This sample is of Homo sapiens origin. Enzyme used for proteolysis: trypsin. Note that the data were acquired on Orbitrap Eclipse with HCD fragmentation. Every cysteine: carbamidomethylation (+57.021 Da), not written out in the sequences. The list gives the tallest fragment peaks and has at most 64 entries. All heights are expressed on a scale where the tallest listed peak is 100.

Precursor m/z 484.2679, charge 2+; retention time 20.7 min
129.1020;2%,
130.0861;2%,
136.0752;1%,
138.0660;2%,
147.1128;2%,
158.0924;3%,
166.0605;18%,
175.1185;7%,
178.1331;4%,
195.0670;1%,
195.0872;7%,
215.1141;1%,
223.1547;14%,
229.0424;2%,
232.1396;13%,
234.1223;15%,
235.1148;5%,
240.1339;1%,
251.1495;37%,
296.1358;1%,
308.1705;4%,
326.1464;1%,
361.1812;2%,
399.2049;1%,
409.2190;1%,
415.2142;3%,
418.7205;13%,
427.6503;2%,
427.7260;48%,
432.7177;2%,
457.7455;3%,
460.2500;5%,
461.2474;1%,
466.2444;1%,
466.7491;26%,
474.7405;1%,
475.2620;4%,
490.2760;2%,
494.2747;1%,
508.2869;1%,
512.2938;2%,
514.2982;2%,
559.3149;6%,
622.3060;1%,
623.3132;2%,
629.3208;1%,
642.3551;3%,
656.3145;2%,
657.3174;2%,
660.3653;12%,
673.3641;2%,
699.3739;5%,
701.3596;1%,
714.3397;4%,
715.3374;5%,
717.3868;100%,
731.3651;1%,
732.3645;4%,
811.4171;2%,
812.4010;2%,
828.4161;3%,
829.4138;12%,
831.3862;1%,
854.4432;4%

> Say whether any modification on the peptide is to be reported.
Nope.

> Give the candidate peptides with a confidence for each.
LHGTVVEGR, probability 0.99

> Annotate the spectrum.
y1 = 175.12; y2 = 232.14; y3 = 361.18; y4 = 460.25; y5 = 559.31; y6 = 660.37; y7 = 717.39; y8 = 854.44; y8(2+) = 427.73; b2 = 251.15; b3 = 308.17; b4 = 409.22; b5 = 508.29; y1-17 = 158.09; y2-17 = 215.11; y6-18 = 642.36; y7-18 = 699.37; y8-18(2+) = 418.72; b5-18 = 490.28; a2 = 223.15; precursor-18(2+) = 475.26; int HG = 195.09; int HGT = 296.14

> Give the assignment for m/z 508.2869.
That's b5 at m/z 508.2869, in other words the first 5 residues (LHGTV), charge 1+.